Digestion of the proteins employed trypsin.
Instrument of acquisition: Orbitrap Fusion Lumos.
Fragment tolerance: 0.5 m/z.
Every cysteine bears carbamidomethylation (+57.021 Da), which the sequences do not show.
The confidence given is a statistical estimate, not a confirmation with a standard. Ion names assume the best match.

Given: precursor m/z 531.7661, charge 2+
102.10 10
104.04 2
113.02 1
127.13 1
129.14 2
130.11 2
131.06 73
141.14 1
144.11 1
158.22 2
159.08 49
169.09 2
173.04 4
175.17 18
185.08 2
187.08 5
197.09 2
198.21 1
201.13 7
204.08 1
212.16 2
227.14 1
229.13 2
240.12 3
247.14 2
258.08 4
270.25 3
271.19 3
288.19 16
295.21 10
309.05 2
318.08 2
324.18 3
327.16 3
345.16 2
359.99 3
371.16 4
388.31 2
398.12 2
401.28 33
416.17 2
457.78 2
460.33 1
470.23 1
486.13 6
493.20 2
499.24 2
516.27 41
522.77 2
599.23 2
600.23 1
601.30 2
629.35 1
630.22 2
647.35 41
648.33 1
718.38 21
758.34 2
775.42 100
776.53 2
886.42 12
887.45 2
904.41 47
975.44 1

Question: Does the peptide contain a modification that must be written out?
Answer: Nope.

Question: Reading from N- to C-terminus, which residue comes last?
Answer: R = arginine.

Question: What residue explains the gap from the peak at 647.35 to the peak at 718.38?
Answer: For a gap of 71.03, the match is alanine (A), with residue mass 71.04.

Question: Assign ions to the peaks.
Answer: 175.17 [y_1] | 401.28 [y_3] | 516.27 [y_4] | 647.35 [y_5] | 324.18 [y_5^2] | 718.38 [y_6] | 359.99 [y_6^2] | 775.42 [y_7] | 904.41 [y_8] | 159.08 [b_2] | 416.17 [b_5] | 886.42 [y_8-18] | 327.16 [b_4-18] | 131.06 [a_2] | 288.19 [y_2 or b_3] | 648.33 [y_5 iso1] | 776.53 [y_7 iso1]

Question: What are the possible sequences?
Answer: {"SAEGAMDLLR": 0.99}

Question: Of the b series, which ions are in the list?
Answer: b2 and b5.